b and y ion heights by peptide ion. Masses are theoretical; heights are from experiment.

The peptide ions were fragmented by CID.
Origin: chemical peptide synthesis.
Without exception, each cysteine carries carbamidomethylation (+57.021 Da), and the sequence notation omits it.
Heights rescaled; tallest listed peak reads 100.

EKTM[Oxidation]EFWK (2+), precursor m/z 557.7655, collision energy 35
857.386   100 "y6"
493.244   43 "y7^2"
333.192   29 "y2"
480.261   29 "y3"
609.303   14 "y4"
756.339   14 "y5"

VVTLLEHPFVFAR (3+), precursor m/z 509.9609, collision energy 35
665.369   100 "y11^2"
558.303   16 "y9^2"
614.846   11 "y10^2"
501.761   10 "y8^2"
199.144   9 "b2"
492.293   9 "y4"
368.711   7 "y6^2"
437.240   5 "y7^2"
413.276   3 "b4"
714.904   3 "y12^2"
300.192   2 "b3"
396.734   2 "b7^2"
445.261   2 "b8^2"
526.360   2 "b5"
736.414   2 "y6"
639.361   1 "y5"
655.403   1 "b6"
792.461   1 "b7"

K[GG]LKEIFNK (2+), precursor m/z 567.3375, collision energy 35
873.519   100 "b6"
778.446   77 "y6"
726.451   67 "b5"
987.562   63 "b7"
521.308   52 "y4"
356.229   45 "b2"
408.224   40 "y3"
261.156   39 "y2"
650.351   36 "y5"
613.367   29 "b4"
484.324   15 "b3"
891.530   15 "y7"
389.727   12 "y6^2"
494.285   11 "b7^2"
437.263   7 "b6^2"
446.269   4 "y7^2"
363.729   2 "b5^2"

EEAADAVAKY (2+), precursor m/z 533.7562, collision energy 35
516.194   100 "b5"
381.213   88 "y3"
480.282   54 "y4"
182.081   38 "y1"
310.176   38 "y2"
666.346   38 "y6"
551.319   35 "y5"
885.431   31 "b9"
808.420   27 "y8"
469.235   23 "y9^2"
737.383   23 "y7"
757.336   23 "b8"
443.219   12 "b9^2"
686.299   12 "b7"
259.092   8 "b2"
369.195   8 "y7^2"
401.167   8 "b4"
404.714   8 "y8^2"
330.130   4 "b3"

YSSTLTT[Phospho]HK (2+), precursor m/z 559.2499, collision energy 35
434.202   100 "y7^2"
867.397   81 "y7"
251.103   44 "b2"
465.186   44 "y3"
477.718   41 "y8^2"
679.317   38 "y5"
780.365   38 "y6"
954.429   20 "y8"
284.172   16 "y2"
566.233   14 "y4"
390.686   8 "y6^2"
439.182   8 "b4"
971.387   7 "b8"
653.314   6 "b6"
486.197   5 "b8^2"
552.266   5 "b5"
340.162   3 "y5^2"
338.135   2 "b3"

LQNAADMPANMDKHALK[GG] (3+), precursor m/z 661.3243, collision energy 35
870.911   100 "y15^2"
778.371   41 "y13^2"
685.339   24 "y11^2"
813.890   24 "y14^2"
242.150   19 "b2"
742.853   17 "y12^2"
861.409   15 "b16^2"
619.819   10 "y10^2"
427.230   9 "b4"
356.193   7 "b3"
613.294   6 "b6"
261.156   5 "y1"
498.267   5 "b5"
571.293   5 "y9^2"
582.336   5 "y4"
535.774   4 "y8^2"
744.334   4 "b7"
804.867   4 "b15^2"
934.941   4 "y16^2"
769.348   3 "b14^2"
825.458   3 "y6"
374.240   2 "y2"
413.233   2 "y6^2"
445.277   2 "y3"
478.753   2 "y7^2"
710.431   2 "y5"
841.387   2 "b8"
956.498   1 "y7"

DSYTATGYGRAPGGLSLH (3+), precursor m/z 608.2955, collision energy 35
678.855   100 "y14^2"
643.336   80 "y13^2"
729.378   66 "y15^2"
810.910   66 "y16^2"
564.301   65 "y11^2"
592.812   65 "y12^2"
680.373   55 "y7"
572.257   48 "b11^2"
482.770   40 "y10^2"
583.320   23 "y6"
536.738   22 "b10^2"
526.298   21 "y5"
538.214   21 "b5"
340.690   19 "y7^2"
467.177   18 "b4"
620.783   17 "b12^2"
639.262   15 "b6"
859.347   15 "b8"
454.259   14 "y9^2"
751.410   13 "y8"
734.347   11 "b15^2"
696.284   10 "b7"
834.405   10 "b17^2"
677.805   9 "b14^2"
366.130   8 "b3"
777.863   8 "b16^2"
1143.506   8 "b11"
649.294   7 "b13^2"
376.208   5 "y8^2"
469.277   5 "y4"
203.066   3 "b2"
235.142   3 "y4^2"
269.161   3 "y2"
356.193   3 "y3"
854.426   3 "y17^2"
916.368   3 "b9"
263.653   2 "y5^2"
964.532   2 "y10"
1072.469   2 "b10"
292.164   1 "y6^2"
907.511   1 "y9"

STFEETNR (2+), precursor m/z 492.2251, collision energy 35
398.185   100 "y6^2"
795.363   68 "y6"
648.295   45 "y5"
519.252   33 "y4"
465.198   25 "b4"
390.210   24 "y3"
189.087   19 "b2"
594.241   8 "b5"
289.162   6 "y2"
175.119   5 "y1"
448.709   5 "y7^2"
336.155   3 "b3"
695.288   3 "b6"
809.331   2 "b7"

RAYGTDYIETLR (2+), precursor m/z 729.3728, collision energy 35
794.441   100 "y6"
664.305   90 "b6"
1069.495   30 "b9"
389.251   20 "y3"
1301.637   14 "y11"
1283.627   13 "b11"
940.452   12 "b8"
827.368   11 "b7"
1230.600   9 "y10"
1170.543   8 "b10"
1067.537   6 "y9"
518.293   4 "y4"
909.468   4 "y7"
549.278   3 "b5"
631.377   3 "y5"
288.203   2 "y2"
391.209   2 "b3"
615.804   2 "y10^2"
1010.515   2 "y8"
448.230   1 "b4"
470.730   1 "b8^2"
505.761   1 "y8^2"
535.251   1 "b9^2"
585.775   1 "b10^2"

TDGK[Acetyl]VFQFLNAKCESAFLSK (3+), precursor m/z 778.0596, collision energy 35
895.451   100 "y15^2"
944.985   82 "y16^2"
1058.548   36 "y18^2"
821.917   15 "y14^2"
757.887   9 "y13^2"
444.209   8 "b4"
627.811   8 "y11^2"
1030.038   7 "y17^2"
543.277   6 "b5"
570.790   5 "y10^2"
684.353   4 "y12^2"
941.440   4 "y8"
535.271   3 "y9^2"
326.687   2 "y6^2"
652.366   2 "y6"
690.346   2 "b6"
965.473   2 "b8"
1078.557   2 "b9"
1116.062   2 "y19^2"
696.370   1 "b12^2"
818.404   1 "b7"

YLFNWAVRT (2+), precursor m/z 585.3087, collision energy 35
525.780   100 "b8^2"
893.463   64 "y7"
894.451   32 "b7"
446.272   30 "y4"
277.155   24 "b2"
746.394   24 "y6"
276.167   20 "y2"
632.352   20 "y5"
375.235   16 "y3"
447.235   14 "y7^2"
724.345   10 "b5"
538.266   9 "b4"
424.223   7 "b3"
503.777   6 "y8^2"
795.382   5 "b6"
1050.552   4 "b8"
373.701   2 "y6^2"
1006.547   2 "y8"

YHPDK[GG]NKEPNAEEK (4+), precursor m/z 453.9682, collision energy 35
504.914   100 "y12^3"
301.130   44 "b2"
499.246   34 "b7^2"
435.199   28 "b6^2"
434.221   23 "y10^3"
476.235   17 "y4"
563.767   17 "b8^2"
513.209   16 "b4"
344.169   13 "y6^2"
529.759   13 "y9^2"
276.155   10 "y2"
405.198   7 "y3"
408.690   6 "y7^2"
446.546   6 "b10^3"
472.738   6 "y8^2"
590.278   6 "y5"
669.315   5 "b10^2"
687.331   5 "y6"
376.181   4 "b8^3"
378.177   4 "b5^2"
550.601   4 "y13^3"
470.225   3 "b11^3"
556.253   3 "b13^3"
238.621   2 "y4^2"
612.294   2 "b9^2"
704.834   2 "b11^2"
398.182   1 "b3"
769.355   1 "b12^2"